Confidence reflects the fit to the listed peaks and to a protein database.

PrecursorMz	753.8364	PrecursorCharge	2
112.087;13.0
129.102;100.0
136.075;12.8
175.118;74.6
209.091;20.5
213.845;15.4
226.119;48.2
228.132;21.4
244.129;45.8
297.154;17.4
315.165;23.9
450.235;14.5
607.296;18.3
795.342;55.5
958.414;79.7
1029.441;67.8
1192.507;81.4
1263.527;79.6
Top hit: DKAYAYGTMMAER
Match probability: 0.99
Other contenders: none found
Mods: none; Molecular formula: C64H99N17O21S2; Calculated mass: 1505.6643 Da; Precursor error: -4.0 ppm; Intensity explained: 76%; Backbone bonds with an ion: 6 of 12; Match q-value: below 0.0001; Precursor neutral mass: 1505.658 Da; Order not shown by the fragments: D1-K2, G7-E12
Fragment matches: 112.087 is immonium R-NH3, 136.075 is immonium Y, 175.118 is y1, 226.119 is b2-H2O, 244.129 is b2, 297.154 is b3-H2O, 315.165 is b3, 795.342 is y7, 958.414 is y8, 1029.441 is y9, 1192.507 is y10, 1263.527 is y11

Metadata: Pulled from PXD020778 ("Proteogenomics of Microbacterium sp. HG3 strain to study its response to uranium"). Sample from Microbacterium sp. Sample conditions: strain: HG3. The enzyme used for digestion was trypsin. Run on Q Exactive HF.